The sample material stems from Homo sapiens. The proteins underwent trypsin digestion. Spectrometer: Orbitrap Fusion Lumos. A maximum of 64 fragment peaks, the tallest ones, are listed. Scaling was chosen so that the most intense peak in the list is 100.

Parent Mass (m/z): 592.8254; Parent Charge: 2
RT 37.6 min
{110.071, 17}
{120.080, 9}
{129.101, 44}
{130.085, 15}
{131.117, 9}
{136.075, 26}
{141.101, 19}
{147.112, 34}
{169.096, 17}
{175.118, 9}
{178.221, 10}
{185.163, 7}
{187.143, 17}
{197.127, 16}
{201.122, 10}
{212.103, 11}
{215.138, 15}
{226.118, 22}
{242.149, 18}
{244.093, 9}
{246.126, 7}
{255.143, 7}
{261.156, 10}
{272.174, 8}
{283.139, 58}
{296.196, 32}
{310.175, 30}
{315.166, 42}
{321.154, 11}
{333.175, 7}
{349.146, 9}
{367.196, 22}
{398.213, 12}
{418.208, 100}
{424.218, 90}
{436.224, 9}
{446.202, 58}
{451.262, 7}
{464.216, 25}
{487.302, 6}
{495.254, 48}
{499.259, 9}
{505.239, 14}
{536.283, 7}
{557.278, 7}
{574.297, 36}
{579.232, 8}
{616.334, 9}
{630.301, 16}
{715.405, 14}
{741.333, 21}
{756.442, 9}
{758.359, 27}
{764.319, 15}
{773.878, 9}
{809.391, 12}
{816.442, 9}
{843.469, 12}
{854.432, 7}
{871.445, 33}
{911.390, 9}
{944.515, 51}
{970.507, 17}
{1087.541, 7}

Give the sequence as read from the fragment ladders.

The precursor's neutral mass is 1183.636 Da, given m/z 592.8254 and charge 2+.

Start at 19.018 (water plus a proton) and follow the y series from the C-terminus:
y1 147.112: +128.094 = K
y2 261.156: +114.044 = N
y3 398.213: +137.057 = H
y4 499.259: +101.046 = T
y5 630.301: +131.042 = M
y6 758.359: +128.058 = Q
y7 871.445: +113.086 = L/I
y8 970.507: +99.062 = V
From the end of the y ladder to the whole peptide (MH+): 214.14 = tentatively L/I + T, order unknown

Putting the steps together: {214.14}VLQMTHNK. This is not a full sequence. Read L as L or I.

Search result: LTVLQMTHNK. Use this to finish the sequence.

214.14: LT, 214.132 by calculation
Calculated mass 1183.638 Da; observed 1183.636 Da.

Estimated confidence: 99%
Fragment ions:
129.101 → y1-H2O
147.112 → y1
871.445 → y7
296.196 → b3-H2O
758.359 → y6
741.333 → y6-NH3
970.507 → y8
110.071 → imm(H)
187.143 → a2
630.301 → y5
197.127 → b2-H2O
130.085 → y1-NH3
215.138 → b2
398.213 → y3
261.156 → y2
436.224 → y7++
499.259 → y4
536.283 → y9++